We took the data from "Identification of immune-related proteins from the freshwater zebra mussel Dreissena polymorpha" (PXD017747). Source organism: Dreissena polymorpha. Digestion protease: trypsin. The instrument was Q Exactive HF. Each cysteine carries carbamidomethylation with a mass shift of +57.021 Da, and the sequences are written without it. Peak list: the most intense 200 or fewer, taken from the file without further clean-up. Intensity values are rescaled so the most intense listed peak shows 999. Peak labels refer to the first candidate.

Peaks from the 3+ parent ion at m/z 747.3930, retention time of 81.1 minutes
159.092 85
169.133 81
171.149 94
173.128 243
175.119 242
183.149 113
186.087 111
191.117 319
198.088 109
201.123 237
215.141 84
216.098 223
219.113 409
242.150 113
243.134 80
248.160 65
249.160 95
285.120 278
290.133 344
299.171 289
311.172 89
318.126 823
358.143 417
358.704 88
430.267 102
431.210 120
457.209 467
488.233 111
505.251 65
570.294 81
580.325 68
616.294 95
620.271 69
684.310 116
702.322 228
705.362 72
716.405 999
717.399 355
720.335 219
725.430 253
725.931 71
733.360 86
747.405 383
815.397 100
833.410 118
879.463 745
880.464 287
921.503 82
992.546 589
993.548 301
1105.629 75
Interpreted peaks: 716.405 [y6] | 358.704 [y6++] | 879.463 [y7 +Y] | 992.546 [y8 +I] | 1105.629 [y9 +I] | 219.113 [b2 +FA] | 720.335 [b9] | 833.410 [b10 +I] | 702.322 [b9-H2O] | 815.397 [b10-H2O] | 191.117 [a2] | 198.088 [int(AGS-H2O)] | 216.098 [int(AGS)] | 242.150 [int(GAI)] | 358.143 [int(PME)] | 457.209 [int(PMEV)] | 505.251 [int(IYPM)] | 570.294 [int(PMEVL)] | 880.464 [y7 M+1] | 993.548 [y8 M+1]
Shortlist: {"FAAGSSAGAISQSIIYPMEVLK": "probable, 90%"}
Mods: none | Molecular formula: C101H162N24O31S | Theoretical neutral mass: 2239.1559 Da | Precursor mass error: +0.6 ppm | Bonds covered: 7 of 21 | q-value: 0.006 | Precursor neutral mass: 2239.157 Da